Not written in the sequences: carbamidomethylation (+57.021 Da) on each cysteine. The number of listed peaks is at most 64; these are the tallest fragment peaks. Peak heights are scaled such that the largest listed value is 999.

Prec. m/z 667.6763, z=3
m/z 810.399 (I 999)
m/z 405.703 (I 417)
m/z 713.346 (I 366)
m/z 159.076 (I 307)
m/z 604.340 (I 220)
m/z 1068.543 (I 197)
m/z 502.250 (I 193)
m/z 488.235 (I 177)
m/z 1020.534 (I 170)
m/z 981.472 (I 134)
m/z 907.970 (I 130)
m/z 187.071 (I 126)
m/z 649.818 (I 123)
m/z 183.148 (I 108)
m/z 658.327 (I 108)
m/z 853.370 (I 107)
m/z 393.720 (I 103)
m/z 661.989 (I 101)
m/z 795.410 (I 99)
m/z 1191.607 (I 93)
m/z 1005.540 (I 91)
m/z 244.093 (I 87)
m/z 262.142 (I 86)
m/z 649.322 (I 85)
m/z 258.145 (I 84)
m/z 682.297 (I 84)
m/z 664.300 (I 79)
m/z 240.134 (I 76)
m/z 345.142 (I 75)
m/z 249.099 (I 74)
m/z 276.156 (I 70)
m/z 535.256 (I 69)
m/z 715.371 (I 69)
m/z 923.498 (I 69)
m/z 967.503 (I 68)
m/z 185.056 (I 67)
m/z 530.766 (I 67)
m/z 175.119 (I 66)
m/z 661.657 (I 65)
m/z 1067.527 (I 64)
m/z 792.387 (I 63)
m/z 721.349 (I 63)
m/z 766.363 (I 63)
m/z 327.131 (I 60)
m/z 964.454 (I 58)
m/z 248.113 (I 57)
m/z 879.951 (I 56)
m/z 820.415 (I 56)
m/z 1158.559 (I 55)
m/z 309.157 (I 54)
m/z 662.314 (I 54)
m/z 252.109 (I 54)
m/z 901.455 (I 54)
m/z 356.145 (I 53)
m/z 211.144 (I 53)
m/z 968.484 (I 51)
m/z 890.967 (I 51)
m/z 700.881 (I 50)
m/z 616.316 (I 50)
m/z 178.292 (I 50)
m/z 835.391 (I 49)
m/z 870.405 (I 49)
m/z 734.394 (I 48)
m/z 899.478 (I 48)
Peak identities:
mz,ion
276.156,y2
502.250,y4
713.346,y6
810.399,y7
405.703,y7^2
923.498,y8
1020.534,y9
715.371,y13^2
907.970,y17^2
187.071,b2
244.093,b3
345.142,b4
853.370,b9
981.472,b10
1191.607,b12
258.145,y2-18
792.387,y7-18
820.415,y15-17^2
327.131,b4-18
964.454,b10-17
530.766,b11-18^2
159.076,a2
661.989,precursor-17^3
183.148,int(PL-28)
211.144,int(PL)
252.109,int(NH)
309.157,int(PPN)
356.145,int(PEE)
Peptide: DAGTLNHGSKPLPPNPEEK [confident]
PTMs: none
Bonds covered: 11 of 18
From protein: non-specific serine/threonine protein kinase (PAK1, A0A6J2C1G9)
Observed mass: 2000.007 Da

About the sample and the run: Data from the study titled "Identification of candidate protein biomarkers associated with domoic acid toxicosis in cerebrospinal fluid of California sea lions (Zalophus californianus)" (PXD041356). Origin (species): Zalophus californianus. Enzyme: trypsin. Analysis was carried out on Orbitrap Fusion Lumos.